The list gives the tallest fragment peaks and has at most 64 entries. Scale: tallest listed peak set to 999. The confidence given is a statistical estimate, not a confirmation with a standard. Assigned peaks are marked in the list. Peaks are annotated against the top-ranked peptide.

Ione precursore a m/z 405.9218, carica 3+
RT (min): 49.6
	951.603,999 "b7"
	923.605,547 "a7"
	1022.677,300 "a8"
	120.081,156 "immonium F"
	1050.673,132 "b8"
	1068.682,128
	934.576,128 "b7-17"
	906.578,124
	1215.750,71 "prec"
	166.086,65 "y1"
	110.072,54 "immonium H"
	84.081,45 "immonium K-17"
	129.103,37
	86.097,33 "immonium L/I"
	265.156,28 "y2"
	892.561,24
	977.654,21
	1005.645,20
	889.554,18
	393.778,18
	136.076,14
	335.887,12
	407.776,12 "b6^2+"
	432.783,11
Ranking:
1) RLKRFLHVF: 90%
Elemental formula: C59H94N18O10 | Mass error: +2.9 ppm | Bonds covered: 3 of 8 | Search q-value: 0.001 | Protein: E3 ubiquitin-protein ligase TRIP12 (TRIP12, Q14669) | Position in protein: 1185-1193 | Protein's organism: Homo sapiens | Precursor neutral mass: 1214.744 Da

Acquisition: The material is from Homo sapiens. Conditions of this sample: extract: MHC class I immunoprecipitated peptides. No protease digestion was performed before the peptides were measured. Run on orbitrap.